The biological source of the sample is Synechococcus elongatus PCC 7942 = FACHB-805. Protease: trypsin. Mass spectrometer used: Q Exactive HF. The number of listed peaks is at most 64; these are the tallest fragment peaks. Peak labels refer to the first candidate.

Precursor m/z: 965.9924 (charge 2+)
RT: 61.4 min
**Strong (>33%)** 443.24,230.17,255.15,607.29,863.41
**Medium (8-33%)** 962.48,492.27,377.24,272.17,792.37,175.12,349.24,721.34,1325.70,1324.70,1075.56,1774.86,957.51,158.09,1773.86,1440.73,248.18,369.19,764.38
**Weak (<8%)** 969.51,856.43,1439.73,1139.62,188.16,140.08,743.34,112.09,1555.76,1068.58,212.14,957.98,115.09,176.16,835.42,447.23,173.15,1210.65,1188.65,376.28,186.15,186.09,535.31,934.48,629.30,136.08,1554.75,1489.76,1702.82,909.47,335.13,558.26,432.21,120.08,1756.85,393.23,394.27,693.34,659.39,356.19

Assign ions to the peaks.
y1+ +R = 175.12, y2+ +P = 272.17, y4+ +GN = 443.24, y5+ +D = 558.26, y6+ +A = 629.30, y7+ +N = 743.34, y8+ +I = 856.43, y9+ +I = 969.51, y10+ +V = 1068.58, y11+ +A = 1139.62, y12+ +A = 1210.65, y13+ +N = 1324.70, y14+ +D = 1439.73, y15+ +D = 1554.75, b1+ +[+229.1629]-F = 377.24, b2+ +D = 492.27, b3+ +D = 607.29, b4+ +N = 721.34, b5+ +A = 792.37, b6+ +A = 863.41, b7+ +V = 962.48, b8+ +I = 1075.56, b9+ +I = 1188.65, y1-NH3+ = 158.09, y2-NH3+ = 255.15, y3-NH3+ = 369.19, a1+ = 349.24, a4+ = 693.34, a5+ = 764.38, a6+ = 835.42, a7+ = 934.48, internal NA = 186.09, internal NAAV = 356.19, immonium R-NH3 = 112.09, immonium F = 120.08, cleaved tag = 230.17, y13+ M+1 = 1325.70, y14+ M+1 = 1440.73, y15+ M+1 = 1555.76

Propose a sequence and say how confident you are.
  [+229.1629]-FDDNAAVIINADGNPR: 0.99

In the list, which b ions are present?
b1, b2, b3, b4, b5, b6, b7, b8 and b9.

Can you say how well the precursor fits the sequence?
Calculated m/z: 965.9946; error: -2.3 ppm.

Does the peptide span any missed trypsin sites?
Missed sites: 0.

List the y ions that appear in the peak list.
y1, y2, y4, y5, y6, y7, y8, y9, y10, y11, y12, y13, y14 and y15.